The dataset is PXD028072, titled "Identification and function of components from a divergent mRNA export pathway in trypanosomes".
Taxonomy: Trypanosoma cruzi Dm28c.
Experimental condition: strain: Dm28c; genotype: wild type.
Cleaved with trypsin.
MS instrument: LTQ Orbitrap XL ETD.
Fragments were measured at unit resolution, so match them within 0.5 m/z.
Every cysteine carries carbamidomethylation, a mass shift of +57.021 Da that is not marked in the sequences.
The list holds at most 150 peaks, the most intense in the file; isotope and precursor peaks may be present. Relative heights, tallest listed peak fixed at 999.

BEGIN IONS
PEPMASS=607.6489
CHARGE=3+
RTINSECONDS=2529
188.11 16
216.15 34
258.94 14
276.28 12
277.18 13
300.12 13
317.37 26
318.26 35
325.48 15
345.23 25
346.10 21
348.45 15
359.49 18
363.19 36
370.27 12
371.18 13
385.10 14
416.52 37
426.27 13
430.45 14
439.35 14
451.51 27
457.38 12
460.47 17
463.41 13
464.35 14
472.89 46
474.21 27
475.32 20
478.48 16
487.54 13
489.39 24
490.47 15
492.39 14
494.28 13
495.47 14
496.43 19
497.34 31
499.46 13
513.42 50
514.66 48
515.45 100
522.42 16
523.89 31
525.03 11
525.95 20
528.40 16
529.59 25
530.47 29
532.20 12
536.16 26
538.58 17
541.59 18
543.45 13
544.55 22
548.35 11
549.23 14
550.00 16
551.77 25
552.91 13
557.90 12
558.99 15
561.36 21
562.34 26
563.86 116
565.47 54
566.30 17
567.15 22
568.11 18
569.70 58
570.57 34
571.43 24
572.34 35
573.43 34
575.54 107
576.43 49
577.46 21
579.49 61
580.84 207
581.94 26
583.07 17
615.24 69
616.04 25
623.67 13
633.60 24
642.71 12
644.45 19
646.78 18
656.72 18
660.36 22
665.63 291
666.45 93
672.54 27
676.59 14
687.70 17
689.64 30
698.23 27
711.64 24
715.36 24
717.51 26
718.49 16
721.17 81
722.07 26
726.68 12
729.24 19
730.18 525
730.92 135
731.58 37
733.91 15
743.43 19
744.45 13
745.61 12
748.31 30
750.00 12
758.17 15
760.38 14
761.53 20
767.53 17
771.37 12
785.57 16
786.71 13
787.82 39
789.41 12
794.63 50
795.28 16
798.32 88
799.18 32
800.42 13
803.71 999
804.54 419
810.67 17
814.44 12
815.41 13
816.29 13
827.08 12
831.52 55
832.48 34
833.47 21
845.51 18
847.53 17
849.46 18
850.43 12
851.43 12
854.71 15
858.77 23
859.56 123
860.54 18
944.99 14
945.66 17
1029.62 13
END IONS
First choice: NTFETANVINGM[Oxidation]PLRK
Estimated confidence: near certain
Elemental formula: C78H129N23O25S
Intensity explained: 38%
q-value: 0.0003
Measured neutral mass: 1819.925 Da
Residues the ladder does not order: N1-T2, T5-A6, N7-V8, P13-K16
Interpreted peaks:
- b2, 216.15
- b3, 363.19
- y8++, 472.89
- b4-H2O, 474.21
- y4, 513.42
- y15-H2O+++, 563.86
- y10++, 579.49
- y5, 660.36
- y12++, 665.63
- y6, 717.51
- y13-H2O++, 721.17
- y13++, 730.18
- y14++, 803.71
- y7, 831.52
- y7 isotope, 832.48